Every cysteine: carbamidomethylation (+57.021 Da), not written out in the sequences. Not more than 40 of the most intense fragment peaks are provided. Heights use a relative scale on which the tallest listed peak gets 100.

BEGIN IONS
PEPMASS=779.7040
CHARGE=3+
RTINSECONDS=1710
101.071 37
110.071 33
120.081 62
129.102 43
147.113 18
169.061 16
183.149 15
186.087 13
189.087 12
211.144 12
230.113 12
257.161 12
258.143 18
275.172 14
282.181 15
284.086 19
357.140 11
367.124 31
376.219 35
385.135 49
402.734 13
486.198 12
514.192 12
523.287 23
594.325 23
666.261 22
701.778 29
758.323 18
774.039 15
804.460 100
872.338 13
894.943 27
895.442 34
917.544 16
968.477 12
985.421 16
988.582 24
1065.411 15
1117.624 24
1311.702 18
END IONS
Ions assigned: {"804.460": "y7", "120.081": "imm F", "385.135": "b4-NH3", "129.102": "y1-H2O", "101.071": "a1", "376.219": "y3", "895.442": "y16 2+ M+1", "110.071": "imm H", "701.778": "b13-H2O 2+", "894.943": "y16 2+", "988.582": "y9", "1117.624": "y10", "594.325": "y5", "523.287": "y4", "666.261": "b12-H2O 2+", "284.086": "b3-NH3", "147.113": "y1", "258.143": "y2-NH3", "758.323": "b14-H2O 2+", "1311.702": "y12", "917.544": "y8", "169.061": "b2-NH3", "1065.411": "b10-H2O", "282.181": "int ALP", "183.149": "int LP-CO", "275.172": "y2", "402.734": "y7 2+", "186.087": "b2", "968.477": "y17 2+", "211.144": "int LP", "257.161": "y2-H2O", "230.113": "int TQ"}
Hits:
#1 QGDTFSCMVGHEALPLAFTQK - 99%
Modified residues: only the fixed ones
Error: -1.2 ppm
Matched intensity: 87%
Precursor neutral mass: 2336.090 Da

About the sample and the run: Protease: trypsin. What were the spectra measured on? Orbitrap Exploris 480.